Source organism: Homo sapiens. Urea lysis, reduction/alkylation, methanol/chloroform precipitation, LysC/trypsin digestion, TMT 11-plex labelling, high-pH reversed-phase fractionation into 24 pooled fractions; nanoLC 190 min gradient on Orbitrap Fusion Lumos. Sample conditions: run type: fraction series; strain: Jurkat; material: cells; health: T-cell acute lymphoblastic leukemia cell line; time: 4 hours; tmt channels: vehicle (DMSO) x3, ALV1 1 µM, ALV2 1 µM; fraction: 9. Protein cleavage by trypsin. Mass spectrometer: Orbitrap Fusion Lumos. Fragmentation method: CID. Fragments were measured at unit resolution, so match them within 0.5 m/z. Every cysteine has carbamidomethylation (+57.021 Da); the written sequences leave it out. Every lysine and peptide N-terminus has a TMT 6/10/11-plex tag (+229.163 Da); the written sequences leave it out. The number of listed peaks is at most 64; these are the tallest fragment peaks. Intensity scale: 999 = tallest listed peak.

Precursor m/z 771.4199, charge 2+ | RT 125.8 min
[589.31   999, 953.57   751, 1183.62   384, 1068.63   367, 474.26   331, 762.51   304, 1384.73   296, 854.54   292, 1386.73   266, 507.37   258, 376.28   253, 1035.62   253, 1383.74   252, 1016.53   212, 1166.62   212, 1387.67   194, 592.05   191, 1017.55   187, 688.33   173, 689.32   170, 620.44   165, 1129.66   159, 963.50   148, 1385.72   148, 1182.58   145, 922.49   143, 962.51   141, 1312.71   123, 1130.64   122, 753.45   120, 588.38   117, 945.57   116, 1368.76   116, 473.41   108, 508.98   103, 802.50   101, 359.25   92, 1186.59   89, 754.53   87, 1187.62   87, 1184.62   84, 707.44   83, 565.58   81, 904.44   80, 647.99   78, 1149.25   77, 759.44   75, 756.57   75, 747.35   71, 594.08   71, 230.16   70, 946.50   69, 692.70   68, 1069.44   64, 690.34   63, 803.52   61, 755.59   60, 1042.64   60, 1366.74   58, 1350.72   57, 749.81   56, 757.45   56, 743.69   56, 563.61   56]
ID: EDDVSFLMK, confident
Mods: only the fixed ones
Precursor error: +2.6 ppm
Bond coverage: 7 of 8
Species: Homo sapiens
Measured neutral mass: 1540.825 Da
Order taken from the database: S5-F6
Peak annotations: b1 (359.25), y1 (376.28), b2 (474.26), y2 (507.37), b3 (589.31), y3 (620.44), b4 (688.33), a5 (747.35), parent-H2O^2 (762.51), y5 (854.54), b6-H2O (904.44), b6 (922.49), y6 (953.57), b7 (1035.62), y7 (1068.63), y7 13C (1069.44), b8 (1166.62), y8 (1183.62), y8 13C (1184.62)